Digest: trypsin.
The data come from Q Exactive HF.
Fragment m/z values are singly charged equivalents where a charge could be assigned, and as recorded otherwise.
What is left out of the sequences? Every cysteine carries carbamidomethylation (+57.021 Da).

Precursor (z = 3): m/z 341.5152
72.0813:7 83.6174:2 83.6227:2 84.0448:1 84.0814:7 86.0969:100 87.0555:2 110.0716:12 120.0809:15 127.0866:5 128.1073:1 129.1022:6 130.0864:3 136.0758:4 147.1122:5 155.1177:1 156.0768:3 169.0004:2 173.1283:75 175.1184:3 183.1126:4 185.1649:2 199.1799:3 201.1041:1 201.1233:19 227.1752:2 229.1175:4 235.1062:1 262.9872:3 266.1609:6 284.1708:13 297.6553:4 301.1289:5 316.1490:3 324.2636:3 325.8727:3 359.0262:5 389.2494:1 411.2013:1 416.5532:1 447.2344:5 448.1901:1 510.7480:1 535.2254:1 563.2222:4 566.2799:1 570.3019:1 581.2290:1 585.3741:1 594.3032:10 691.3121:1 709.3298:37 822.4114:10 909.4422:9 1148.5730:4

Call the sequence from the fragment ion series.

The neutral mass is 1021.524 Da for the 3+ precursor at m/z 341.5152.

Reading from the C-terminal end, the y series starts at water plus a proton (19.018):
y1 147.1122: +128.0944 = K
y2 284.1708: +137.0586 = H
y3 447.2344: +163.0636 = Y
y4 594.3032: +147.0688 = F
y5 709.3298: +115.0266 = D
y6 822.4114: +113.0816 = L/I
y7 909.4422: +87.0308 = S
From: last y ion; to: whole peptide (MH+); difference: 113.09 = L/I

LSLDFYHK is the matched peptide, and its calculated mass is 1021.523 Da. Note that the steps do not separate L from I.

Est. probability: 0.99
Fragment matches:
147.1122  y1
284.1708  y2
447.2344  y3
594.3032  y4
297.6553  y4 2+
709.3298  y5
822.4114  y6
909.4422  y7
201.1233  b2
129.1022  y1-H2O
130.0864  y1-NH3
266.1609  y2-H2O
691.3121  y5-H2O
183.1126  b2-H2O
173.1283  a2
229.1175  internal LD
301.1289  internal YH
316.1490  internal SLD
563.2222  internal DFYH
84.0814  imm K-NH3
86.0969  imm L/I
110.0716  imm H
120.0809  imm F
136.0758  imm Y